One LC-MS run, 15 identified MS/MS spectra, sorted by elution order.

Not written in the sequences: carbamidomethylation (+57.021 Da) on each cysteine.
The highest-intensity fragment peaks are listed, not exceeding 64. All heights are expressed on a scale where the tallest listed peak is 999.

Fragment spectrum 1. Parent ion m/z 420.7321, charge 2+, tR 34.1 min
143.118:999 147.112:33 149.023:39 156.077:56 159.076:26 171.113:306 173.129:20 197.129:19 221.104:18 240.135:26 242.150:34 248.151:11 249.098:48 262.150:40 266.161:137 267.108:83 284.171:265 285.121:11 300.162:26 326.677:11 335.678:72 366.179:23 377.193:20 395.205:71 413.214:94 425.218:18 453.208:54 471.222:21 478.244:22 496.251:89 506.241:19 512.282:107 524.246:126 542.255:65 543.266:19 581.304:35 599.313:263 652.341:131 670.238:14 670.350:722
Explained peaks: y1 147.112; y2 284.171; y3 413.214; y4 512.282; y5 599.313; y5++ 300.162; y6 670.350; y6++ 335.678; b2 171.113; b3 242.150; y2-H2O 266.161; y3-H2O 395.205; y5-H2O 581.304; y6-H2O 652.341; y6-H2O++ 326.677; a2 143.118; int. AS 159.076; int. EH-H2O 249.098; int. EH 267.108; int. VEH 366.179; int. SVEH 453.208
Sequence: GIASVEHK (confident)
Explained intensity: 84%
Backbone bonds with an ion: 6 of 7
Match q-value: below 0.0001
Species: Bdellovibrio bacteriovorus

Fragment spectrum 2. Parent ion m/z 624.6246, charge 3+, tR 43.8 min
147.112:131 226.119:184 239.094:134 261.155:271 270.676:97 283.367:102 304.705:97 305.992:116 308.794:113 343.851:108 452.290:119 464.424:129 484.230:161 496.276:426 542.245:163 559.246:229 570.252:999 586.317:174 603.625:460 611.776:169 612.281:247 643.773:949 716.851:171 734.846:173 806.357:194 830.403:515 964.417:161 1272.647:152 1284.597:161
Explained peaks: y1 147.112; y2 261.155; y5 586.317; b5 559.246; b8 830.403; b9++ 484.230; b11++ 570.252; b12++ 643.773; b15++ 806.357
Sequence: GDRTEIGTHDGM[Oxidation]PLDNK (fairly confident)
Explained intensity: 51%
Backbone bonds with an ion: 7 of 16
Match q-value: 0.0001
Species: Bdellovibrio bacteriovorus

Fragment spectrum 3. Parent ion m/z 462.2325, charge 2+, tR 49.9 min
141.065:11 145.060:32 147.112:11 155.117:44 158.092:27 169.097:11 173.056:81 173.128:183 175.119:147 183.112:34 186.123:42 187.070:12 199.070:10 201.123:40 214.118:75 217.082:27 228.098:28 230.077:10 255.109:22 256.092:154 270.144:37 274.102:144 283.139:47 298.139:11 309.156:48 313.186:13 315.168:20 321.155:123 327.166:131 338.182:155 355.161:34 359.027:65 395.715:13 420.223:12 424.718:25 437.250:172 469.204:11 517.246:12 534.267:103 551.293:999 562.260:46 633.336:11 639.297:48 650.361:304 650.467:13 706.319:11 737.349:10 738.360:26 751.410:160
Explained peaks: y1 175.119; y2 338.182; y3 437.250; y4 551.293; y5 650.361; y6 751.410; b2 173.056; b3 274.102; y1-NH3 158.092; y2-NH3 321.155; y3-NH3 420.223; y4-NH3 534.267; y5-NH3 633.336; y7-H2O++ 424.718; b3-H2O 256.092; b4-H2O 355.161; b5-H2O 469.204; a2 145.060; int. TV-CO 173.128; int. TV-H2O 183.112; int. VN-CO 186.123; int. DT-H2O 199.070; int. TV 201.123; int. VN 214.118; int. DT 217.082; int. VNV 313.186; int. TVN 315.168
Sequence: GDTVNVYR (confident)
Explained intensity: 82%
Backbone bonds with an ion: 6 of 7
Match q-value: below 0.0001
Species: Bdellovibrio bacteriovorus

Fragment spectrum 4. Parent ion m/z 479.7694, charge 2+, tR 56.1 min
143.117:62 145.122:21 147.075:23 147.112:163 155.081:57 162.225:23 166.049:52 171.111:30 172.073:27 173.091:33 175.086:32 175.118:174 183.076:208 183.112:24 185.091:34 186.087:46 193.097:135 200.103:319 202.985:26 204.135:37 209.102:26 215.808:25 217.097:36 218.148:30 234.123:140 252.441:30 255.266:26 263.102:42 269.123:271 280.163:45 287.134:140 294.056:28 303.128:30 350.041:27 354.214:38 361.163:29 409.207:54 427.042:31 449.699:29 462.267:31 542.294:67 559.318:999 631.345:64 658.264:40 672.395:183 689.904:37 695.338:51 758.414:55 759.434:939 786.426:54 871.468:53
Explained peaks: y1 175.118; y4 462.267; y5 559.318; y5++ 280.163; y6 672.395; y7 759.434; b2 200.103; b3 287.134; y5-NH3 542.294; b2-NH3 183.076; b3-H2O 269.123; int. PS 185.091
Sequence: AQSLPSVTR (confident)
Explained intensity: 66%
Backbone bonds with an ion: 5 of 8
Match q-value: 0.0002

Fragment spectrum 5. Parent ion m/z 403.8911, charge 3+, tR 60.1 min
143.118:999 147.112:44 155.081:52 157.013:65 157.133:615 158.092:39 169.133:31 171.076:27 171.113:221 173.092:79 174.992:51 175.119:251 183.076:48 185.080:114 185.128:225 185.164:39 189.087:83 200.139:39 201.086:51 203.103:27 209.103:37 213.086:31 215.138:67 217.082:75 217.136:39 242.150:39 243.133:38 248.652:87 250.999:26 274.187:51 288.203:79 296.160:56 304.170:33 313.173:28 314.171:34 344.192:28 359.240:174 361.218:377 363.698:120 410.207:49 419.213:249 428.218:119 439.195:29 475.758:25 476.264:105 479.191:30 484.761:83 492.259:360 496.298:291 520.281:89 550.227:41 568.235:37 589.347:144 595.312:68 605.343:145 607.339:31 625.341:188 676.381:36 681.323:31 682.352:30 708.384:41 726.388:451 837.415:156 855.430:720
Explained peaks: y1 175.119; y2 288.203; y3 359.240; y4 496.298; y4++ 248.652; y5 625.341; y5++ 313.173; y6 726.388; y6++ 363.698; y7 855.430; y7++ 428.218; y8++ 484.761; y9++ 520.281; b2 171.113; b3 242.150; y1-NH3 158.092; y5-H2O++ 304.170; y6-H2O 708.384; y7-H2O 837.415; y7-H2O++ 419.213; y8-H2O++ 475.758; a2 143.118; int. IA-CO 157.133; int. IA 185.128; int. HA 209.103; int. IE-CO 215.138; int. IE 243.133; int. AIE-H2O 296.160; int. AIE 314.171; int. TEHA 439.195
Sequence: GIAIETEHAIR (confident)
Explained intensity: 69%
Backbone bonds with an ion: 9 of 10
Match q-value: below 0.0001
Species: Bdellovibrio bacteriovorus

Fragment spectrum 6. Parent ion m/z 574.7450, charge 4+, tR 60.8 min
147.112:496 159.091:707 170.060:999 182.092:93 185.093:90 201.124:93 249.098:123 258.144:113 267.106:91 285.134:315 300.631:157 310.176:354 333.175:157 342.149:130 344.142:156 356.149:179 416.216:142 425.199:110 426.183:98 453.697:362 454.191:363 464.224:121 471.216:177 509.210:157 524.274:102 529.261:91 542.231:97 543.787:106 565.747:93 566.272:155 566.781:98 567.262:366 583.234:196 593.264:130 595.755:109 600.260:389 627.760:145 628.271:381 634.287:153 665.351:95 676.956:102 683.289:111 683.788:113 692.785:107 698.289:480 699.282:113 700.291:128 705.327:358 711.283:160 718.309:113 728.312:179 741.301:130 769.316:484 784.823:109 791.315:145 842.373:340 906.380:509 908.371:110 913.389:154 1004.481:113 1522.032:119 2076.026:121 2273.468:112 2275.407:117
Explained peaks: y1 147.112; y3 333.175; y4 464.224; y6 698.289; y7 769.316; y8 906.380; y8++ 453.697; y11++ 627.760; y14++ 784.823; b3 471.216; b4 600.260; b4++ 300.631; b5 728.312; b7 913.389; y2-H2O 258.144; y6-CH4SO 634.287; y9-NH3++ 509.210; y12-H2O++ 683.289; b5-NH3 711.283; b5-NH3++ 356.149; b13-NH3++ 791.315; b15-NH3++ 908.371; int. HE-H2O 249.098; int. HE 267.106; int. FH 285.134; int. FHEQ 542.231; imm W 159.091; y12-H2O++ 13C 683.788
Sequence: WFHEQANEGYQHASM[Oxidation]MGEK (fairly confident) or WFHEQANEGYQHASMM[Oxidation]GEK (doubtful)
These differ only in where the modification sits.
Explained intensity: 50%
Backbone bonds with an ion: 11 of 18
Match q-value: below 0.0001
Species: Bdellovibrio bacteriovorus

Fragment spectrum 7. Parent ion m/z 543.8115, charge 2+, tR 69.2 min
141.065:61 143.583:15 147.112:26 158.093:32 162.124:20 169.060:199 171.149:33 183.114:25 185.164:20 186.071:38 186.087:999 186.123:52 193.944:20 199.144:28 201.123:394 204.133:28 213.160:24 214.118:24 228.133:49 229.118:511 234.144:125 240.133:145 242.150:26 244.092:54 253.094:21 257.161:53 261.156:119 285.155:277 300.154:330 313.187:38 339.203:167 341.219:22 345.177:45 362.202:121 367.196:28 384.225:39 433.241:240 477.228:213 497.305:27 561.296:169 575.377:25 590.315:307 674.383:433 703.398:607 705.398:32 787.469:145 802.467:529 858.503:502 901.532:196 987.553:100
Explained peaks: y1 147.112; y2 204.133; y3 261.156; y4 362.202; y5 433.241; y6 561.296; y7 674.383; y8 787.469; y9 858.503; y10 987.553; b2 229.118; b3 300.154; y2-H2O 186.123; y4-NH3 345.177; a2 201.123; int. LQ 242.150; int. LQA 313.187
Sequence: VEALLQATGGK (confident)
Explained intensity: 42%
Backbone bonds with an ion: 10 of 10
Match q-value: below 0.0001
Species: Bdellovibrio bacteriovorus

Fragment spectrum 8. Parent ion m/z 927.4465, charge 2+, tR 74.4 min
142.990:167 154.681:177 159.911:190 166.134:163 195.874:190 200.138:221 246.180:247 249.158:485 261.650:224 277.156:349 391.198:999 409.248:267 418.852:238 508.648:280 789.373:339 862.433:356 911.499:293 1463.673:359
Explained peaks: y2 246.180; y3 409.248; y12 1463.673; y13++ 789.373; b2 277.156; b3 391.198; a2 249.158
Sequence: IYNLDNTQTHNMYVK (fairly confident)
Explained intensity: 55%
Backbone bonds with an ion: 4 of 14
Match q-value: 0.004
Species: Bdellovibrio bacteriovorus

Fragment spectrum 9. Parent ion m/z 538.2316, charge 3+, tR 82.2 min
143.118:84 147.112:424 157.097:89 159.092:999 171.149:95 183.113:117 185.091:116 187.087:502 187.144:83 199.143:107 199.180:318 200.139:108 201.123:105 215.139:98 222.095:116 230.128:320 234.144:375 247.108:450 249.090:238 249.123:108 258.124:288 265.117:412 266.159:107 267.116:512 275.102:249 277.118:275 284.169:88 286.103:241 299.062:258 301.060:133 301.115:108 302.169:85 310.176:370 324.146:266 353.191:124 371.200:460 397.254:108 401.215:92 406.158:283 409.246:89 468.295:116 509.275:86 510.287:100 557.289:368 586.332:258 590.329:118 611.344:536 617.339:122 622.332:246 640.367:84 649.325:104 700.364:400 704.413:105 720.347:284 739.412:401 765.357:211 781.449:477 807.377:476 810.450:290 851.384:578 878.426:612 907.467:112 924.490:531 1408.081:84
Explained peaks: y1 147.112; y2 234.144; y3 371.200; y4 557.289; y5 720.347; y6 807.377; y7 878.426; b2 249.090; y3-H2O 353.191; b2-CH4SO 185.091; int. NEG 301.115; imm W 159.092
Sequence: TM[Oxidation]NEGWASYWHSK (confident)
Explained intensity: 28%
Backbone bonds with an ion: 8 of 12
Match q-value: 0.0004

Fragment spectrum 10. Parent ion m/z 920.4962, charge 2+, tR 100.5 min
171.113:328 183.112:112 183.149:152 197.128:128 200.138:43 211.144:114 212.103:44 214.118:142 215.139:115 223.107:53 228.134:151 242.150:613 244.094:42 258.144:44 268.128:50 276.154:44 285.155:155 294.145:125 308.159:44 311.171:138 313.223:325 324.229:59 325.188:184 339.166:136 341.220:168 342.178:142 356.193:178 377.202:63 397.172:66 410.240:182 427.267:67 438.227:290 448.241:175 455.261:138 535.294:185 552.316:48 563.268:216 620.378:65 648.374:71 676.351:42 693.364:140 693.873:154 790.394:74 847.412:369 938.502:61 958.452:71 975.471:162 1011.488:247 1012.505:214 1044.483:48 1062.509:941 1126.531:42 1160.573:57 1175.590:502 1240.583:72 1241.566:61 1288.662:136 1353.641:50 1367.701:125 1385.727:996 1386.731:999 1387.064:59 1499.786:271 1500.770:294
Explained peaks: y2 276.154; y3 377.202; y4 448.241; y5 563.268; y6 676.351; y7 790.394; y8 847.412; y9 975.471; y10 1062.509; y11 1175.590; y12 1288.662; y13 1385.727; y13++ 693.364; y14 1499.786; b2 171.113; b3 242.150; b4 341.220; b5 455.261; b6 552.316; y2-H2O 258.144; y9-NH3 958.452; y10-H2O 1044.483; y13-H2O 1367.701; b5-NH3 438.227; b6-NH3 535.294; b7-NH3 648.374; a4 313.223; a5 427.267; int. PI-CO 183.149; int. NI-CO 200.138; int. PI 211.144; int. NP 212.103; int. VN 214.118; int. NI 228.134; int. AVN 285.155; int. VNP 311.171; int. PIL 324.229; int. NPI 325.188; int. GAVN 342.178; y13 13C 1386.731
Sequence: IGAVNPILSQGNIDATEK (confident)
Explained intensity: 77%
Backbone bonds with an ion: 15 of 17
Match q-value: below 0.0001
Species: Bdellovibrio bacteriovorus

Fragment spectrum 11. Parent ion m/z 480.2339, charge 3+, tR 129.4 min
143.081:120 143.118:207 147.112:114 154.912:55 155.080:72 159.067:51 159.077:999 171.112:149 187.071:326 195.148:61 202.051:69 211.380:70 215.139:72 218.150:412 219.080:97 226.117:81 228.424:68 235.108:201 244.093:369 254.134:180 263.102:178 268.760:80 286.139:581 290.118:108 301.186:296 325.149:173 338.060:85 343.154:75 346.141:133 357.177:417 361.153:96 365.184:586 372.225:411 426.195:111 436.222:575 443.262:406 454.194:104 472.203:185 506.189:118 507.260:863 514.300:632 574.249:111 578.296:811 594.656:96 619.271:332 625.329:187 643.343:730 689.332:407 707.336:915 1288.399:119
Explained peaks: y1 147.112; y2 218.150; y3 365.184; y4 436.222; y5 507.260; y5++ 254.134; y6 578.296; y7 707.336; b2 187.071; b3 244.093; b4 357.177; b5 472.203; b6 619.271; y3-CH4SO 301.186; y4-CH4SO 372.225; y5-CH4SO 443.262; y6-CH4SO 514.300; y7-CH4SO 643.343; y7-H2O 689.332; b5-H2O 454.194; a2 159.077; int. AA 143.081; int. GL-CO 143.118; int. GL 171.112; int. AM[Oxidation] 219.080; int. DF-CO 235.108; int. DF 263.102; int. GLD 286.139; int. AAM[Oxidation] 290.118; int. AAAM[Oxidation] 361.153
Sequence: DAGLDFIEAAAM[Oxidation]AK (confident)
Explained intensity: 86%
Backbone bonds with an ion: 12 of 13
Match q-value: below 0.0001
Species: Bdellovibrio bacteriovorus

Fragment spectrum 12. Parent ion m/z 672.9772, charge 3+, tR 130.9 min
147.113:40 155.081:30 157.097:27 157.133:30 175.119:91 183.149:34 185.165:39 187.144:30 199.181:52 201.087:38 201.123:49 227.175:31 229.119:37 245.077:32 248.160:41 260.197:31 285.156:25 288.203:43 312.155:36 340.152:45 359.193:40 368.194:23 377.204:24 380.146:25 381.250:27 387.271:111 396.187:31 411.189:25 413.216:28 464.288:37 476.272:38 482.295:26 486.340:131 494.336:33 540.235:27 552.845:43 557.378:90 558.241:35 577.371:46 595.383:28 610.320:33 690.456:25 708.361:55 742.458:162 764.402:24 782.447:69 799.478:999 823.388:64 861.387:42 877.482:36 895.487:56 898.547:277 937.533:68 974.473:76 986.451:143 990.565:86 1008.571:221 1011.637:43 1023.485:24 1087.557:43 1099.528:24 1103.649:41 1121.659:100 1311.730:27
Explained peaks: y1 147.113; y2 248.160; y3 377.204; y4 476.272; y6 708.361; y7 823.388; y8 986.451; y9 1099.528; b2 245.077; b5 558.241; y3-H2O 359.193; b3-H2O 340.152; b4-H2O 411.189; b5-H2O 540.235
Sequence: EDIAEMQTIYDTMVETK (fairly confident)
Explained intensity: 14%
Backbone bonds with an ion: 10 of 16
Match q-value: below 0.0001
Likely also present: ILGPITIGDGALVGANAVVIR, 3+, precursor 673.74. Ions: y1 175.119; b2 227.175; y2 288.203; b4 381.250; y3 387.271; y4 486.340; b5 494.336; y5 557.378; b6 595.383; y7 742.458; y8 799.478; y9 898.547; b10 937.533; b11 1008.571; y10 1011.637; b12 1121.659

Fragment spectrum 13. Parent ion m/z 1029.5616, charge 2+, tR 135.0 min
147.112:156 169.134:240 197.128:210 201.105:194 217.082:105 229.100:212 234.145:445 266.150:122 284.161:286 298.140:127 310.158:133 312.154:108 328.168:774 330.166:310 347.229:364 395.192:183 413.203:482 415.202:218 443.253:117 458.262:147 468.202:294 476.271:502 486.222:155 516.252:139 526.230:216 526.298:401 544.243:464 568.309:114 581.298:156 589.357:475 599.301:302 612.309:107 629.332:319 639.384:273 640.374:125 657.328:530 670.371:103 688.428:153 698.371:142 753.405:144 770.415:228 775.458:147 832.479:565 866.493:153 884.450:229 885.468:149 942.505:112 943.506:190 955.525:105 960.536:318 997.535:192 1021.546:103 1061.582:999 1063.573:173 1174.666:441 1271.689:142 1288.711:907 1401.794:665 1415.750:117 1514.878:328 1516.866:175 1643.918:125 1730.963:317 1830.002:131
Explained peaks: y1 147.112; y2 234.145; y3 347.229; y4 476.271; y5 589.357; y6 688.428; y7 775.458; y8 832.479; y9 960.536; y10 1061.582; y11 1174.666; y12 1288.711; y13 1401.794; y14 1514.878; y15 1643.918; y16 1730.963; b2 229.100; b3 328.168; b4 415.202; b5 544.243; b6 657.328; b7 770.415; b8 884.450; b9 997.535; y4-H2O 458.262; y9-NH3 943.506; y12-NH3 1271.689; y18-NH3++ 955.525; b3-H2O 310.158; b5-H2O 526.230; a2 201.105; a5 516.252; a6 629.332; int. PV-CO 169.134; int. PV 197.128; int. SE 217.082; int. PVS-H2O 266.150; int. PVS 284.161; int. SEL-H2O 312.154; int. SEL 330.166; int. PVSE 413.203; int. SELL 443.253
Sequence: MPVSELLNLTQGSVIELSK (confident)
Explained intensity: 78%
Backbone bonds with an ion: 17 of 18
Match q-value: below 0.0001
Species: Bdellovibrio bacteriovorus

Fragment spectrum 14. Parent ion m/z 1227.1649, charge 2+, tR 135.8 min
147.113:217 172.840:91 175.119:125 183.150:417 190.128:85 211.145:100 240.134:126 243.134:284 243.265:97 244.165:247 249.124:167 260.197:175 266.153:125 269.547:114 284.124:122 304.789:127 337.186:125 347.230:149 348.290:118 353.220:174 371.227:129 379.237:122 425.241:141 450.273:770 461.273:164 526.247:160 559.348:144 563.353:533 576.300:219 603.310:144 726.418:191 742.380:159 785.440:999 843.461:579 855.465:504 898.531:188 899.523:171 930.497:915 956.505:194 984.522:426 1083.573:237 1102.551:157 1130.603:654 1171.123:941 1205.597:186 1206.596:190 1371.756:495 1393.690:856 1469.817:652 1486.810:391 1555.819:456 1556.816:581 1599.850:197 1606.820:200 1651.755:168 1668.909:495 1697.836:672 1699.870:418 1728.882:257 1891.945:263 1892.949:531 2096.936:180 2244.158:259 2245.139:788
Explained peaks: y1 147.113; y2 260.197; y5 559.348; y7 785.440; y8 898.531; y13 1469.817; b2 243.134; b9 984.522; b14 1555.819; b15 1668.909; y3-H2O 371.227; y13-H2O++ 726.418; b4-H2O 425.241; int. PEG 284.124; b14 13C 1556.816
Sequence: LELSLGFSHPVIFDIPEGIEIK (fairly confident)
Explained intensity: 26%
Backbone bonds with an ion: 7 of 21
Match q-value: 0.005
Species: Bdellovibrio bacteriovorus

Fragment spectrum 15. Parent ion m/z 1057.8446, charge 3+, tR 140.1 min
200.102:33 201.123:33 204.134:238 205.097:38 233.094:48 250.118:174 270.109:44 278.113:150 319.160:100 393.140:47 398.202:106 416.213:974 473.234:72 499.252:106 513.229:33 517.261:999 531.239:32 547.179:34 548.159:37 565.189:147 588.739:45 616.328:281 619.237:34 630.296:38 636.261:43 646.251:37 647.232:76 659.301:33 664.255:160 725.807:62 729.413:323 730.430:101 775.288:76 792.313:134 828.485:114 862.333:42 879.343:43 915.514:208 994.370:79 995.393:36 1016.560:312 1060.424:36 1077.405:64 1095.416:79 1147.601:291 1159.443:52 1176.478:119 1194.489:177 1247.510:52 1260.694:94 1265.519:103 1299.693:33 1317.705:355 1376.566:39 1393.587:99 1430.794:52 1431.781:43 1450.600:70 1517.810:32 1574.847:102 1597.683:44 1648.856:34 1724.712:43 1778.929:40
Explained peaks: y2 204.134; y3 319.160; y4 416.213; y5 517.261; y6 616.328; y7 729.413; y8 828.485; y9 915.514; y10 1016.560; y11 1147.601; y12 1260.694; y13 1317.705; y14 1430.794; y15 1517.810; y16 1574.847; y18 1778.929; b2 278.113; b3 393.140; b5 565.189; b6 664.255; b7 792.313; b8 879.343; b9 994.370; b10 1095.416; b11 1194.489; b12 1265.519; b13 1393.587; b14 1450.600; b15 1597.683; y4-H2O 398.202; y5-H2O 499.252; y13-H2O 1299.693; b5-H2O 547.179; b5-NH3 548.159; b6-H2O 646.251; b6-NH3 647.232; b7-NH3 775.288; b10-H2O 1077.405; b11-H2O 1176.478; b12-H2O 1247.510; b13-NH3 1376.566; b17-NH3 1724.712; a2 250.118; a6 636.261; int. AQ 200.102; int. TV 201.123; int. GF 205.097; int. MT 233.094; int. PDG 270.109
Sequence: NYDGDVQSDTVAQGFGSLGLMTSVLVTPDGK (confident)
Explained intensity: 91%
Backbone bonds with an ion: 27 of 30
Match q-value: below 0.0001

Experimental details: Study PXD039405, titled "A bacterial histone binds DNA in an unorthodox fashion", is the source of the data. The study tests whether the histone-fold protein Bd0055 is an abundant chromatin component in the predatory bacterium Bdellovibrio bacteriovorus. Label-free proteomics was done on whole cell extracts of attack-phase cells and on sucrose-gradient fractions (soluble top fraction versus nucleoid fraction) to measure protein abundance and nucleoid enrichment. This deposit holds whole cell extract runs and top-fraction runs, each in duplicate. Whole cell extracts or sucrose-gradient fractions digested with LysC/trypsin (iST PreOmics kit); nano-LC C18 with DMSO/formic acid gradients; data-dependent positive mode on Q Exactive (HCD) or LTQ Orbitrap Velos (CID); MaxQuant label-free quantification. Conditions of this sample: organism: Bdellovibrio bacteriovorus; material: cells; extract: whole cell extract; method: Q Exactive, HCD, 120 min gradient. Digested with trypsin. Note that fragmentation was by HCD.